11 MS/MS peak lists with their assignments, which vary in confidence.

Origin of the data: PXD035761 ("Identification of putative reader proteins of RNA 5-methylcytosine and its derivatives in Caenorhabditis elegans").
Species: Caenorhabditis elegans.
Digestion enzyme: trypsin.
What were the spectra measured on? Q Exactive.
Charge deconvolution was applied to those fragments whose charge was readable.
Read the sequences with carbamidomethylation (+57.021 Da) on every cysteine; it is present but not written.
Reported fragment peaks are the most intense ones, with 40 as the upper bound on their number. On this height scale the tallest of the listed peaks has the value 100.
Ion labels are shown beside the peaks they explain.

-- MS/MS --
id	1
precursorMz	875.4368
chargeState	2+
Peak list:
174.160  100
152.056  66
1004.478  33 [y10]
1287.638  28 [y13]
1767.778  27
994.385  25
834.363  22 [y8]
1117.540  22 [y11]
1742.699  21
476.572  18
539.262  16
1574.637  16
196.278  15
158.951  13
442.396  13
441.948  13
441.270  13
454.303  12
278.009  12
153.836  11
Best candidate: EYGIGLIAVSPDGDTSR
Posterior probability: 0.90
Chemical formula: C75H120N20O28
Explained intensity: 21%

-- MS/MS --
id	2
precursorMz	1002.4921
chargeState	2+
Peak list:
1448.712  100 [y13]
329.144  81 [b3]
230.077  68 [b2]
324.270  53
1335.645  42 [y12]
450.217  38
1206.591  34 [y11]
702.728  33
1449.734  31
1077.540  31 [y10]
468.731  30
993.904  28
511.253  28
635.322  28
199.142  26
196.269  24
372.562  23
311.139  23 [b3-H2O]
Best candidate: NDVAGVLEESENLVDSSVK
Posterior probability: 0.90
Chemical formula: C83H138N22O35
Explained intensity: 53%

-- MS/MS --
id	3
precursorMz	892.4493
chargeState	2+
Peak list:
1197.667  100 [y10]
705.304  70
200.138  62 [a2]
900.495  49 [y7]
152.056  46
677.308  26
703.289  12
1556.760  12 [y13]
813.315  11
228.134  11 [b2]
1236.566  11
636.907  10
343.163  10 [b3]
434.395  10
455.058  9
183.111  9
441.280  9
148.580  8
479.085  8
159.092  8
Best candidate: NIDDEPSLPLLECLR
Posterior probability: 0.90
Chemical formula: C76H126N20O27S
Explained intensity: 49%

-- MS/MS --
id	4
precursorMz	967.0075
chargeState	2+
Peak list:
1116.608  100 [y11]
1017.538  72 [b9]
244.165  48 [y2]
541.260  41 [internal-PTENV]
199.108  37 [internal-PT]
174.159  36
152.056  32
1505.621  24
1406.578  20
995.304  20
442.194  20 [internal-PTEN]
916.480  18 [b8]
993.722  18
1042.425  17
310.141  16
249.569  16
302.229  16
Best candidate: LYPTENVVTGNSVMIAPK
Posterior probability: 0.60

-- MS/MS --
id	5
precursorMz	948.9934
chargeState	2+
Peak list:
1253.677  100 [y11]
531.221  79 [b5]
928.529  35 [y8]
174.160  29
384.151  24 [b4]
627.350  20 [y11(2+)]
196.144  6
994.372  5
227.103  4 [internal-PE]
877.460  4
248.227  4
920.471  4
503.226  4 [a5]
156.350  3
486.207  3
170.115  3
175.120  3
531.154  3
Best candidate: [Gln->pyro-Glu]-QSANFLPEVPETQLGRK
Posterior probability: 0.90
Chemical formula: C84H133N23O27
Explained intensity: 80%

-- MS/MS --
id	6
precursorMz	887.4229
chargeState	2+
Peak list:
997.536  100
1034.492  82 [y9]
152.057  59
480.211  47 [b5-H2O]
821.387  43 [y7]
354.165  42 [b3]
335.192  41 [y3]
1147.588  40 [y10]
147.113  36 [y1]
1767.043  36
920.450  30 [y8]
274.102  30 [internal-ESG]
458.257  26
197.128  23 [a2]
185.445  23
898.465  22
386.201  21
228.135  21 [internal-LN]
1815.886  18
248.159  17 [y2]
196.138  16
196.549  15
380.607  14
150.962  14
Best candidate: [Gln->pyro-Glu]-QLESGELNVDEELSTK
Posterior probability: 0.99
Chemical formula: C74H120N18O32
Explained intensity: 55%

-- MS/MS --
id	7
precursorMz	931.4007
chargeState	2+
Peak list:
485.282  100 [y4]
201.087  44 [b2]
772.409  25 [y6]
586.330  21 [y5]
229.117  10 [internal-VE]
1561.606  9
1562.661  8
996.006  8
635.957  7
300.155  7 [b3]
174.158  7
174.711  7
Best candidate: EAVEEDDDADWTPVNR as its M+1 isotope
Posterior probability: 0.90
Chemical formula: C77H113N21O33
Explained intensity: 82%

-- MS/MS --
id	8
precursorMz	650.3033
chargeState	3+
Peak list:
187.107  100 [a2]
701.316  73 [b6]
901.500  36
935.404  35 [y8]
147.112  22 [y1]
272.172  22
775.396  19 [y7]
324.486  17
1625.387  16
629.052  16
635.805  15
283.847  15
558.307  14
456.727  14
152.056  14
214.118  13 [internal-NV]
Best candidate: DVPFQNVDVCDEAALEK
Posterior probability: 0.90
Chemical formula: C83H129N21O31S
Explained intensity: 59%

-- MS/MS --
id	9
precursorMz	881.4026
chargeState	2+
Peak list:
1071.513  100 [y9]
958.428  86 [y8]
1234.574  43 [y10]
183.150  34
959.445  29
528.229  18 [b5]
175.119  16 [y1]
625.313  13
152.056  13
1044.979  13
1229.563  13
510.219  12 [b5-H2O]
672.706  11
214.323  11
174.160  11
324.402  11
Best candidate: DDSPLYIFDSSFAER
Posterior probability: 0.90
Chemical formula: C79H112N18O28
Explained intensity: 63%

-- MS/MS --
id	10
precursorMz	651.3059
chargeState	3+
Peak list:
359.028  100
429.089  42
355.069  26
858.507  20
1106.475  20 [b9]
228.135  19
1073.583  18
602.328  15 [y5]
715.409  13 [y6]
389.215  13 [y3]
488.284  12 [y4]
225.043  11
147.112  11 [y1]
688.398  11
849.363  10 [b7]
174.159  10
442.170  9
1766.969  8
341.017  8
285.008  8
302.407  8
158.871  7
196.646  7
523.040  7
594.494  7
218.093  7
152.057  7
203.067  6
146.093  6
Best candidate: MSMREVDEQMLNVQNK
Posterior probability: 0.90
Chemical formula: C78H134N24O28S3
Explained intensity: 21%

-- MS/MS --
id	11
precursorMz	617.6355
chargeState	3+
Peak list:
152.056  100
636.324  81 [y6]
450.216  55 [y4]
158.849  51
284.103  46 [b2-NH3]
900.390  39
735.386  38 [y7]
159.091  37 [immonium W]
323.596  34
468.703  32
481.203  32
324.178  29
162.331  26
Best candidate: WNPLDTNQFVSVSTDK
Posterior probability: 0.60